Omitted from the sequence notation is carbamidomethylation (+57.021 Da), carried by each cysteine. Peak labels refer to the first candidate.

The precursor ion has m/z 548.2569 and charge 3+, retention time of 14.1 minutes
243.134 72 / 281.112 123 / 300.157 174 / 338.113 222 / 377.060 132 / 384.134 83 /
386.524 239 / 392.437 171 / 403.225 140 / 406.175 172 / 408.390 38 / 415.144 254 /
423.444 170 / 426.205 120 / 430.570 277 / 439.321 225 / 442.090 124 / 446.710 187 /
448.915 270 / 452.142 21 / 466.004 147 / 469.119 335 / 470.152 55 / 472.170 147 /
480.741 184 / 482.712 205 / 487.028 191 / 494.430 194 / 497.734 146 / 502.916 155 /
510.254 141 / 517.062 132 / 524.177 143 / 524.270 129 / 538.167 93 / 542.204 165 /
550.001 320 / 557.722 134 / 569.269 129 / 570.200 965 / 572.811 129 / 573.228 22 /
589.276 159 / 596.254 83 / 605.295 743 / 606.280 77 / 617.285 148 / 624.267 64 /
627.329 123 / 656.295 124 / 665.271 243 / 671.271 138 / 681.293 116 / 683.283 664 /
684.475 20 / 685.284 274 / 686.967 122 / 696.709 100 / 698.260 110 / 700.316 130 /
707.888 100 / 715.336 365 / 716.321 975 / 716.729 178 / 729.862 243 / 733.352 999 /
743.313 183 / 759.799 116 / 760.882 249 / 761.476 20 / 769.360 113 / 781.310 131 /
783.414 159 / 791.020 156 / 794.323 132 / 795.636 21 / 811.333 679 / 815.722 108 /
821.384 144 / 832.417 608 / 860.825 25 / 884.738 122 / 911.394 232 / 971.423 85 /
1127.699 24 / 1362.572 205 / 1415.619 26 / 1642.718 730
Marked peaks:
300.157,int. GEI
384.134,b3
406.175,b7++
480.741,y8++
542.204,a5
570.200,b5
605.295,y5
665.271,b6-H2O
683.283,b6
715.336,y6-H2O
716.321,y6-NH3
733.352,y6
794.323,b7-NH3
811.333,b7
832.417,y7
Ranking:
1. MHDGEIQVQSEQNK [probable, 90%]
Mods: none
Elemental formula: C66H107N21O26S
Calculated mass: 1641.7417 Da
Mass error: +4.4 ppm
Share of listed intensity explained: 40%
Backbone bonds with an ion: 6 of 13
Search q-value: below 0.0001
Neutral mass: 1641.749 Da

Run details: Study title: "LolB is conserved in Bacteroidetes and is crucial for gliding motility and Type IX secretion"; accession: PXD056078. Sample from Flavobacterium johnsoniae. For digestion, trypsin was used. Instrument for these spectra: timsTOF Pro.